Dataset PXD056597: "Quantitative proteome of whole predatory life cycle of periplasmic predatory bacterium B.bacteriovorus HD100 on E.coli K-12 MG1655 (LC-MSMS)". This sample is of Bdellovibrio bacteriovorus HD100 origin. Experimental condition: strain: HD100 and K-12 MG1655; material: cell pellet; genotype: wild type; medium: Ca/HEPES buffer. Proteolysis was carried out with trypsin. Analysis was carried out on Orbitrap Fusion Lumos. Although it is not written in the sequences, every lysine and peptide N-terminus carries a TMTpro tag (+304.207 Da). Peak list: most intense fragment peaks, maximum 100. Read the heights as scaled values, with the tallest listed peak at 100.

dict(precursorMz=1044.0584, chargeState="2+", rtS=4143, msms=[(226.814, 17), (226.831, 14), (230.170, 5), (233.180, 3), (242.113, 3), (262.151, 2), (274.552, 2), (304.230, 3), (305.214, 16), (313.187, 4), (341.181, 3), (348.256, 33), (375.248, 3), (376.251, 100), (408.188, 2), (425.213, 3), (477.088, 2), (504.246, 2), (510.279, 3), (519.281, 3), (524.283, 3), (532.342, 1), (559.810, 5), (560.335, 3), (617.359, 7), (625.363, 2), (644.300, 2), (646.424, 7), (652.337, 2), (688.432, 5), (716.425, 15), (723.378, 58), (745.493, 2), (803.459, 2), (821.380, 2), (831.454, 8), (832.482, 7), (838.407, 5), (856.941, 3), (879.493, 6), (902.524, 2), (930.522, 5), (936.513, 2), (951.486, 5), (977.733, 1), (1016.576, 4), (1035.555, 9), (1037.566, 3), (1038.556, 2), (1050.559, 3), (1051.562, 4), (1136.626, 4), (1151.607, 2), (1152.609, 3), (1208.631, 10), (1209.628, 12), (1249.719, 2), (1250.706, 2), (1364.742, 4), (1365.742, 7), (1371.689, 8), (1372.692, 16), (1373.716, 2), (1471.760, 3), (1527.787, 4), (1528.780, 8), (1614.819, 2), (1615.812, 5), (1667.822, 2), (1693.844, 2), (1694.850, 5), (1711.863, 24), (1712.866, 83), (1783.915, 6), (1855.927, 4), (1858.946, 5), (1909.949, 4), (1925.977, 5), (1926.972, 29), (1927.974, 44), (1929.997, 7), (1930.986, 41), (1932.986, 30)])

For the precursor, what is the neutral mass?
Computed: 2086.102 Da. Method: (m/z − 1.00728) × 2.

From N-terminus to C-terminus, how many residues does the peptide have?
Its length is 17 residues.

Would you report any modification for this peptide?
No, none to report.

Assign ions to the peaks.
y2 at 262.151 | y3 at 425.213 | y4 at 524.283 | y5 at 652.337 | y6 at 723.378 | y7 at 838.407 | y8 at 951.486 | y9 at 1050.559 | y10 at 1151.607 | y11 at 1208.631 | y12 at 1371.689 | y14 at 1527.787 | y15 at 1614.819 | y16 at 1711.863 | b1 at 376.251 | b3 at 560.335 | b4 at 617.359 | b5 at 716.425 | b6 at 879.493 | b7 at 936.513 | b8 at 1037.566 | b9 at 1136.626 | b10 at 1249.719 | b11 at 1364.742 | y3-17 at 408.188 | y7-17 at 821.380 | y16-18 at 1693.844 | y16-17 at 1694.850 | a1 at 348.256 | a3 at 532.342 | a5 at 688.432 | precursor-17^2 at 1035.555 | PSG internal at 242.113 | PSGV internal at 341.181 | PSGVY internal at 504.246 | whole tag at 305.214 | y10 isotope at 1152.609 | y11 isotope at 1209.628

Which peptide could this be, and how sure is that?
- APSGVYGTVIDAQVYSR	confident

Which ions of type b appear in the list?
b1, b3, b4, b5, b6, b7, b8, b9, b10 and b11.

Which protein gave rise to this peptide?
DNA-directed RNA polymerase subunit beta (rpoB, Q6MJ09), residues 942 to 958.

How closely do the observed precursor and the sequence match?
Compared with the calculated m/z (1044.0583), the error amounts to +0.1 ppm.